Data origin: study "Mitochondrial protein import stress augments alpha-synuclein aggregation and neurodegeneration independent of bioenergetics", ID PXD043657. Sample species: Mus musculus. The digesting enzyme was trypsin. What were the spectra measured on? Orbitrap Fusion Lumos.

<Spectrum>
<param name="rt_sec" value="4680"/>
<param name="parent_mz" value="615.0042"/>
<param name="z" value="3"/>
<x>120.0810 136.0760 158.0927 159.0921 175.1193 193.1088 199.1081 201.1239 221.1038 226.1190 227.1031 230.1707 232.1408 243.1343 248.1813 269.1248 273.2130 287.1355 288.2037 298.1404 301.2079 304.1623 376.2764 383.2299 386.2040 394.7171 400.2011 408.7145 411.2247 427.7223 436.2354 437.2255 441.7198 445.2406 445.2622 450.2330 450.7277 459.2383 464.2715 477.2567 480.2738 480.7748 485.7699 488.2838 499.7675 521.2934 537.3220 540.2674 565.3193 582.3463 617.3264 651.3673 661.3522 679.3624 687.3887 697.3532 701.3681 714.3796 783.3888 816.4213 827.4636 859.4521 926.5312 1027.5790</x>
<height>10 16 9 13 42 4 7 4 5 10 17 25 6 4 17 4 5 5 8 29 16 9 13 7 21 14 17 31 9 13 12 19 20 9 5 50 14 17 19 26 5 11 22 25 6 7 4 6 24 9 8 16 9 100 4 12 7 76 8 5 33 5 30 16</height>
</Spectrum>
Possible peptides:
- [TMT6plex]-AYTNHTVLPEALER, probability 0.99
Molecular formula: C79[13C]4H132N21[15N]O25
Precursor error: +3.7 ppm
Bond coverage: 12 of 13
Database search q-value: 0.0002
Specificity: one end was not made by the enzyme
Residues the ladder does not order: A11-L12
Peak annotations: Imm-Y at 136.0760, y1-NH3 at 158.0927, y1 at 175.1193, int. PE-CO at 199.1081, int. TV at 201.1239, int. PE at 227.1031, cleaved tag at 230.1707, int. LE at 243.1343, a1 at 273.2130, y2-NH3 at 287.1355, int. PEA at 298.1404, b1 at 301.2079, y2 at 304.1623, b5-NH3++ at 400.2011, b5++ at 408.7145, int. LPEA at 411.2247, b6-H2O++ at 450.2330, b6-NH3++ at 450.7277, b6++ at 459.2383, b2 at 464.2715, y4 at 488.2838, b7-H2O++ at 499.7675, a3 at 537.3220, int. PEALE at 540.2674, b3 at 565.3193, y5 at 617.3264, a4 at 651.3673, b4-H2O at 661.3522, b4 at 679.3624, y6-NH3 at 697.3532, y6 at 714.3796, b5 at 816.4213, y7 at 827.4636, y8 at 926.5312, y9 at 1027.5790